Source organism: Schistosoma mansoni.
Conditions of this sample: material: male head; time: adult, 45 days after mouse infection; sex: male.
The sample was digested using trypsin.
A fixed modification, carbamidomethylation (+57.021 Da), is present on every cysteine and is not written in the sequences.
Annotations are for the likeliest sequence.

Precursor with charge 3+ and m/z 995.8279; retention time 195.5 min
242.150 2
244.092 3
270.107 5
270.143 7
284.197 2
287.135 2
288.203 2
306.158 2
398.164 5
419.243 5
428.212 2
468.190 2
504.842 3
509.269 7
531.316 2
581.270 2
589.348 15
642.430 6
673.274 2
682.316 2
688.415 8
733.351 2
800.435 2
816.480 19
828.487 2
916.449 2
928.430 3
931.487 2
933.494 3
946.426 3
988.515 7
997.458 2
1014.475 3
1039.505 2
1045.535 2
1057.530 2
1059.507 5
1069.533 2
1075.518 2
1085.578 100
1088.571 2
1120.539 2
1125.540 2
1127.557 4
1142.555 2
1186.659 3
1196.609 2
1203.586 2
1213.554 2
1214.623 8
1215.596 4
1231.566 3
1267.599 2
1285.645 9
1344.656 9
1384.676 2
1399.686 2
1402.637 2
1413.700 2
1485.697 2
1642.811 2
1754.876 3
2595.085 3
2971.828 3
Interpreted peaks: 306.158 is y(2) +MR; 419.243 is y(3) +L; 589.348 is y(5) +GI; 688.415 is y(6) +V; 816.480 is y(7) +Q; 931.487 is y(8) +D; 988.515 is y(9) +G; 1085.578 is y(10) +P; 1214.623 is y(11) +E; 1285.645 is y(12) +A; 1413.700 is y(13) +Q; 1754.876 is y(16) +LLD; 1231.566 is b(11); 1344.656 is b(12) +L; 1196.609 is y(11)-H2O; 1075.518 is y(19)-NH3++; 270.143 is b(3)-H2O; 428.212 is b(5)-H2O; 1213.554 is b(11)-H2O; 242.150 is int(QL); 244.092 is int(DQ); 270.107 is int(PGD); 284.197 is int(GIL); 398.164 is int(PGDQ)
Ranked matches:
* STVTGIEMFHQLLDQAEPGDQVGILMR - 99%
Molecular formula: C129H209N35O42S2
Precursor mass error: -3.9 ppm
Explained intensity: 69%
Protein match: Elongation factor Tu (G4V780)
Location: 289-315
Protein's organism: Schistosoma mansoni
Order not fixed by the main ion series: S1-Q11, L13-D14, G23-I24, M26-R27